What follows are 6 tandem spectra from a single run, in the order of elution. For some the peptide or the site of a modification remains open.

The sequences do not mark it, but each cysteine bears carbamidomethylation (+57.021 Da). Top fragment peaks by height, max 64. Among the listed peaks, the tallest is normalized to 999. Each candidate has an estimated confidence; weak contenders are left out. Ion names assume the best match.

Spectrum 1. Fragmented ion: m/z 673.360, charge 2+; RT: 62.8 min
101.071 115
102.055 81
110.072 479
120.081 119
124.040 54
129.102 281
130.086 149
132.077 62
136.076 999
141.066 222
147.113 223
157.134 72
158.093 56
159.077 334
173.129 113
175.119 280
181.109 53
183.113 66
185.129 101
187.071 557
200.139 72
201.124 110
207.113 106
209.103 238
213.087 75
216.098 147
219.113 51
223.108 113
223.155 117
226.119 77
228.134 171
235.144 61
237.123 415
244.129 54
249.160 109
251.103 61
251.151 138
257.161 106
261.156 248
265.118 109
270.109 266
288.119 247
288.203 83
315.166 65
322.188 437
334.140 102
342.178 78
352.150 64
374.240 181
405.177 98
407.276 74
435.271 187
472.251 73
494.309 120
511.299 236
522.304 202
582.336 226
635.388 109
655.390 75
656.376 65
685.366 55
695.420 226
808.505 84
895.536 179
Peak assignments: nothing assigned
Sequences that fit: no peptide assigned

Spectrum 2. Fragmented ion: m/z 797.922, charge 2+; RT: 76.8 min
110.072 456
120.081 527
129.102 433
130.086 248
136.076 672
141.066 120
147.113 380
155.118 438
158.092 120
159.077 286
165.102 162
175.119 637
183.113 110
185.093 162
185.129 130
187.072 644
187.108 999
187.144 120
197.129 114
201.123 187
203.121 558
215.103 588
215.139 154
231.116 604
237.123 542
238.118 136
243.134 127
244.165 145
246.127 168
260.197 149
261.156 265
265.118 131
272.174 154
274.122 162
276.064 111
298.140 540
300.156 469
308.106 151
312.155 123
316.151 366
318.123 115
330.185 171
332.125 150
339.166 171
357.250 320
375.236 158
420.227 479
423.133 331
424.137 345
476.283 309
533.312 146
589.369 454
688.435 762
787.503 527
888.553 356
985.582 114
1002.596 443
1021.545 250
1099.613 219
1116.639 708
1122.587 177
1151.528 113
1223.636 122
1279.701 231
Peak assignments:
mz,ion
147.113,y1
260.197,y2
420.227,y3
533.312,y4
187.072,b2
300.156,b3
129.102,y1-H2O
130.086,y1-NH3
159.077,a2
Sequences that fit:
* GELATTGSTELICIK at M+2 (0.80)

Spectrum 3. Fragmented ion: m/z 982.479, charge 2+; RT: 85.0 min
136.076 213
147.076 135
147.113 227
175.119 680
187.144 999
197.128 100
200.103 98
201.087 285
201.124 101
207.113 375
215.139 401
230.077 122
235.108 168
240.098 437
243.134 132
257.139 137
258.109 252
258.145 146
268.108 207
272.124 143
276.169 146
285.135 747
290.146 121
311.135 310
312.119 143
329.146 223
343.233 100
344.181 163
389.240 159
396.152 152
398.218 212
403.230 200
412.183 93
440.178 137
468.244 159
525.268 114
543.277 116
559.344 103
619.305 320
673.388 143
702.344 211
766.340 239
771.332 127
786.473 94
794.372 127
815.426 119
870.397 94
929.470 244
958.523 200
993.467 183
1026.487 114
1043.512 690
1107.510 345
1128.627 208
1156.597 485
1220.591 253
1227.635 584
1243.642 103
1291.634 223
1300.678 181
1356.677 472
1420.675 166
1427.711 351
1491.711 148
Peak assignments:
mz,ion
175.119,y1
290.146,y2
403.230,y3
619.305,y5
766.340,y6
993.467,y8
1107.510,y9
1220.591,y10
1291.634,y11
1420.675,y12
1491.711,y13
215.139,b2
344.181,b3
543.277,b5
702.344,y6-CH4SO
815.426,y7-CH4SO
929.470,y8-CH4SO
1043.512,y9-CH4SO
1156.597,y10-CH4SO
1227.635,y11-CH4SO
1356.677,y12-CH4SO
1427.711,y13-CH4SO
197.128,b2-H2O
525.268,b5-H2O
187.144,a2
272.124,internal AEA
311.135,internal EQA-H2O
329.146,internal EQA
Sequences that fit:
* TIEQAEALNNIM[Oxidation]SELDR at M+1 (0.99)
Molecular formula: C80H135N23O32S
Explained intensity: 57%
Cleavages seen: 13 of 16
Organism: Staphylococcus aureus

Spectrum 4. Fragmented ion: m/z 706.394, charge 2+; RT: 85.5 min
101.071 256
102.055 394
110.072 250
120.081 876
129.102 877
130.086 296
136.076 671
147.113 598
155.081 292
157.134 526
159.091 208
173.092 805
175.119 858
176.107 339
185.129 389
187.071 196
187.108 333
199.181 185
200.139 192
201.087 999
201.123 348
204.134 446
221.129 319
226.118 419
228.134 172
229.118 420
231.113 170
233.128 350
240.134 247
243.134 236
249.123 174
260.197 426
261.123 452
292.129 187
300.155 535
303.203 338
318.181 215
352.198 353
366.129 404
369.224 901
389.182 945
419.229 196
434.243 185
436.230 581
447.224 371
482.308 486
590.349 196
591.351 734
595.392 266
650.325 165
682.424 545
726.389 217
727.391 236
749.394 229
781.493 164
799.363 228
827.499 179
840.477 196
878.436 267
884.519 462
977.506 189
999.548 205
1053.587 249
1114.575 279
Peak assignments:
mz,ion
175.119,y1
827.499,y7
884.519,y8
999.548,y9
1114.575,y10
185.129,b2
157.134,a2
102.055,imm. E
Sequences that fit:
* ALIDDGPELIVTR (0.90)
Molecular formula: C62H106N16O21
Explained intensity: 13%
Cleavages seen: 6 of 12

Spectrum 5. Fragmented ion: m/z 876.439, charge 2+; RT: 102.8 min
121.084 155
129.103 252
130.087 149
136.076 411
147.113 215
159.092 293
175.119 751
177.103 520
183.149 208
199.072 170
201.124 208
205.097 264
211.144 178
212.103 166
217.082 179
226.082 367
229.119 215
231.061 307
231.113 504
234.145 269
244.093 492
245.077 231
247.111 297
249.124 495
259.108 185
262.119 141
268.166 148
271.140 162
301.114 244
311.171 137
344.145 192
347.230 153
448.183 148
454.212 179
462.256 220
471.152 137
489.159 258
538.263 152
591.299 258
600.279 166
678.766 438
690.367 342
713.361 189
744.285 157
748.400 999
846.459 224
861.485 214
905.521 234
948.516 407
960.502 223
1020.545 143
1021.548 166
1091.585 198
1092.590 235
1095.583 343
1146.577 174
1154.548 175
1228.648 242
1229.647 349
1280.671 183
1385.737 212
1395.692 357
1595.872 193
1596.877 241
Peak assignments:
mz,ion
175.119,y1
538.263,y4
748.400,y6
861.485,y7
948.516,y8
1095.583,y9
1280.671,y11
1395.692,y12
244.093,b2
226.082,b2-H2O
301.114,internal N[Deamidated]GQ
448.183,internal N[Deamidated]GQF
Sequences that fit:
* ENIN[Deamidated]GQFSLPLFTDR (0.90)
Molecular formula: C78H118N20O26
Explained intensity: 28%
Cleavages seen: 9 of 14
Organism: Staphylococcus aureus

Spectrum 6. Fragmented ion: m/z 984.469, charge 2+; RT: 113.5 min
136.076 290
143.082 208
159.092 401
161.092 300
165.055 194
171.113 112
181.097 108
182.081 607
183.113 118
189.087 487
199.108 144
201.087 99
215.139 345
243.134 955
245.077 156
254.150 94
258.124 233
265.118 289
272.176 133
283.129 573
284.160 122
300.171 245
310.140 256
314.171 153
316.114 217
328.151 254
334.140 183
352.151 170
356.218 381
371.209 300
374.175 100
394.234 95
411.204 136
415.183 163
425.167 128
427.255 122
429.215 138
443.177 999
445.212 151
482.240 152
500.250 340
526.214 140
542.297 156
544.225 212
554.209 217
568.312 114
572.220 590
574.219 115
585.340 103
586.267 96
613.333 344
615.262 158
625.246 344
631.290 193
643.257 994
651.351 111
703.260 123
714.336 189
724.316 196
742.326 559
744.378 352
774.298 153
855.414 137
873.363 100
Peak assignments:
mz,ion
182.081,y1
283.129,y2
243.134,b2
356.218,b3
542.297,b4
613.333,b5
744.378,b6
265.118,y2-H2O
352.151,y3-H2O
215.139,a2
585.340,a5
310.140,internal PTE-H2O
316.114,internal DEA
328.151,internal PTE
371.209,internal LWA
411.204,internal ELW-H2O
415.183,internal DEAV
429.215,internal ELW
443.177,internal PTED
500.250,internal ELWA
572.220,internal PTEDE
643.257,internal PTEDEA
136.076,imm. Y
159.092,imm. W
Sequences that fit:
* LELWAMPTEDEAVISTY (0.90)
Molecular formula: C89H134N18O30S
Explained intensity: 57%
Cleavages seen: 7 of 16
Organism: Staphylococcus aureus

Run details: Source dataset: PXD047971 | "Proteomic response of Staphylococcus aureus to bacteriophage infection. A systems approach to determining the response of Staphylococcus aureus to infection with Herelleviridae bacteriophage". The sample analysed here came from Staphylococcus aureus. Recorded for this sample: strain: SA191REV (sequence type 239); material: cells; medium: LB. The peptides come from proteins digested with trypsin. Acquisition was done on Q Exactive HF.